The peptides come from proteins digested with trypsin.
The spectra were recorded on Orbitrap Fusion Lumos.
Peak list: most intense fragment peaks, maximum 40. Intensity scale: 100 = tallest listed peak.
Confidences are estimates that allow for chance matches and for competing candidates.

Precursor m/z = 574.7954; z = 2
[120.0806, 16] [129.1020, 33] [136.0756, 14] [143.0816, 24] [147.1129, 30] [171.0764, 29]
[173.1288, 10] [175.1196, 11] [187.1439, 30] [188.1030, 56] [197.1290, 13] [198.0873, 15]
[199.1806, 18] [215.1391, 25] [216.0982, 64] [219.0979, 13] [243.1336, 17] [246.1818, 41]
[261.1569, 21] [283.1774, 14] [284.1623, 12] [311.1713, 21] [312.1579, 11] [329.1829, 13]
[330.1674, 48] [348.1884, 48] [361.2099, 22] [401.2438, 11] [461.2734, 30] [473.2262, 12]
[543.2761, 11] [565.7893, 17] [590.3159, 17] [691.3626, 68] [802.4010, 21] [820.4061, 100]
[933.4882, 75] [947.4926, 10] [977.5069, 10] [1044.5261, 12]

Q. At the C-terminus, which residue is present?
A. Lysine, i.e. K.

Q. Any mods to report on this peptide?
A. Negative.

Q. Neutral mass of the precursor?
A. It is 1147.576 Da, since (m/z − 1.00728) × 2 gives that value.

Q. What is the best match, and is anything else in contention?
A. NTLETELSNK - confident, 99%

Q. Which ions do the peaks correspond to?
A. 129.1020 y1-H2O; 147.1129 y1; 187.1439 TL-CO internal; 188.1030 a2; 197.1290 TL-H2O internal; 198.0873 b2-H2O; 215.1391 TL internal; 216.0982 b2; 243.1336 LE internal; 261.1569 y2; 311.1713 b3-H2O; 312.1579 b3-NH3; 329.1829 b3; 330.1674 ELS internal; 348.1884 y3; 461.2734 y4; 473.2262 LETE internal; 565.7893 precursor-H2O^2; 590.3159 y5; 691.3626 y6; 802.4010 y7-H2O; 820.4061 y7; 933.4882 y8

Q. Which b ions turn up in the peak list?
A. b2 and b3.

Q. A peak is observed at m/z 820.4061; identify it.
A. m/z 820.4061 = y7; the last 7 residues (ETELSNK), charge 1+.

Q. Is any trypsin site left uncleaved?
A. Zero missed sites.